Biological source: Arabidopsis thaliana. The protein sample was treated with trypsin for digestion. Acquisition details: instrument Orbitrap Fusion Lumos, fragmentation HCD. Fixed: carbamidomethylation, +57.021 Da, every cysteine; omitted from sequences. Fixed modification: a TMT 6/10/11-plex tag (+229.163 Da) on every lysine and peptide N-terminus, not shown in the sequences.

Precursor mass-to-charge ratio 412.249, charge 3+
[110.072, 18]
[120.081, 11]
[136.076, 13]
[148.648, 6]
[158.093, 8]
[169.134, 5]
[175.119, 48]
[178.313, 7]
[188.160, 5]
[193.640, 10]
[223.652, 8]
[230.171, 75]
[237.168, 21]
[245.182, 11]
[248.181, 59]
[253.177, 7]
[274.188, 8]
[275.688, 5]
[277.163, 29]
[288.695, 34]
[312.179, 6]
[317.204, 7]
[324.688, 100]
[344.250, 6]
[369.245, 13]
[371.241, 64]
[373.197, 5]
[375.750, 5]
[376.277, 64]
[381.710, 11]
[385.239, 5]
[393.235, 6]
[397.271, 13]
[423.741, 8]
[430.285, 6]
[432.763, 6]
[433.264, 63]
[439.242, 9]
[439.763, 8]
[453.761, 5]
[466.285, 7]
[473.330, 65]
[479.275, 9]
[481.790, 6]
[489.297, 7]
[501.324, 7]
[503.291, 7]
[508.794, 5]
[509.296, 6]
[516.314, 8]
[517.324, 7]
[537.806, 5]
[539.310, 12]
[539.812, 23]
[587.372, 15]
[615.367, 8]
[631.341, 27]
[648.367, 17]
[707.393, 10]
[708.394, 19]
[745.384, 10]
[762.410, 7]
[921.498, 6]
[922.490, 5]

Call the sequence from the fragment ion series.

The 3+ precursor at m/z 412.249 corresponds to a neutral mass of 1233.725 Da.

b series (read from the N-terminus; start 1.007, a proton):
b1 317.204: +316.197 = S with the terminal +229.16
b2 430.285: +113.081 = L/I
b3 501.324: +71.039 = A
b4 615.367: +114.043 = N
b5 762.410: +147.043 = M(+15.99)
Subtracting water and the last b ion from MH+: 454.31 = a gap (could be K(+229.16) + P, in either order)

Partial sequence: SLANM[Oxidation](454.31 Da). L stands for leucine or isoleucine, which have the same mass.

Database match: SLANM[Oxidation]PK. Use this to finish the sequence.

454.31 = PK[TMT6plex] (calculated 454.311)
The whole peptide comes to 1233.716 Da, against 1233.725 measured.

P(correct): 90%
What each peak is:
tag ion 230.17
y2 473.33
y1 376.28
y2^2+ 237.17
a4 587.37
b4 615.37
b3 501.32
b5 762.41
b1 317.20
b2 430.29